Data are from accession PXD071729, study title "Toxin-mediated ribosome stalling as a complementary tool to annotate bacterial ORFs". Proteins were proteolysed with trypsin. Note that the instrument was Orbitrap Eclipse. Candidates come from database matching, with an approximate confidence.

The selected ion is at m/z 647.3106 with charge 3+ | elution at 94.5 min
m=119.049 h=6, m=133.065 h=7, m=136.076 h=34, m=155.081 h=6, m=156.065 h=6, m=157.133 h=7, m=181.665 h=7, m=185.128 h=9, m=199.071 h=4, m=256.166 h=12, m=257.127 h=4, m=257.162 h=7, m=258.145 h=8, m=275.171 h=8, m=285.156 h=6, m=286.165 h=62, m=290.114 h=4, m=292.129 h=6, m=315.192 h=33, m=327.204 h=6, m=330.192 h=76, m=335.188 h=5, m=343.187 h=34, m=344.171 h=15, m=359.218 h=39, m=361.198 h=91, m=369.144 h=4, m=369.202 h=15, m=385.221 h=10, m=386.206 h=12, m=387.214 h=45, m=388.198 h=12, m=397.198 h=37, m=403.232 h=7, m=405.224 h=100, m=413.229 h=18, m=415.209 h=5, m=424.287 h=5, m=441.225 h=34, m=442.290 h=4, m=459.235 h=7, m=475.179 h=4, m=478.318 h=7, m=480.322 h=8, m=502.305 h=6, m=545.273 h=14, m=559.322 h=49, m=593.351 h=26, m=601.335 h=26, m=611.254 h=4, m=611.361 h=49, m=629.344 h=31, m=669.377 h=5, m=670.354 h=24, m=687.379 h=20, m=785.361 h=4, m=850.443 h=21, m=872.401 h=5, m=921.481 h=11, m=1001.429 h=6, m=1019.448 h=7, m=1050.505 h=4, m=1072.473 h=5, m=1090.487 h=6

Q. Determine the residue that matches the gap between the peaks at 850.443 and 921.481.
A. The match is alanine (A): gap 71.038, residue mass 71.037.

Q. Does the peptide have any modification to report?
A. Yes, the peptide is modified: dioxidation on W5.

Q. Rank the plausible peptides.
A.
- LAAAW[+31.9898]GGSGSEAYQGVQQK 0.90

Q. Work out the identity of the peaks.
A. y2+ = 275.171, y3+ = 403.232, y4+ = 502.305, y5+ = 559.322, y6+ = 687.379, y7+ = 850.443, y8+ = 921.481, b2+ = 185.128, b3+ = 256.166, b4+ = 327.204, b5+ = 545.273, b11+ = 1019.448, b12+ = 1090.487, y2-H2O+ = 257.162, y2-NH3+ = 258.145, y3-H2O+ = 385.221, y3-NH3+ = 386.206, y6-NH3+ = 670.354, b9-H2O+ = 785.361, b10-H2O+ = 872.401, b11-H2O+ = 1001.429, b12-H2O+ = 1072.473, a2+ = 157.133, int. QGV = 285.156, immonium Y = 136.076

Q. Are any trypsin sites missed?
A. Zero.

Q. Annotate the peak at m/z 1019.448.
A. mz=1019.448; ion=b11+; description=the first 11 residues (LAAAWGGSGSE), charge 1+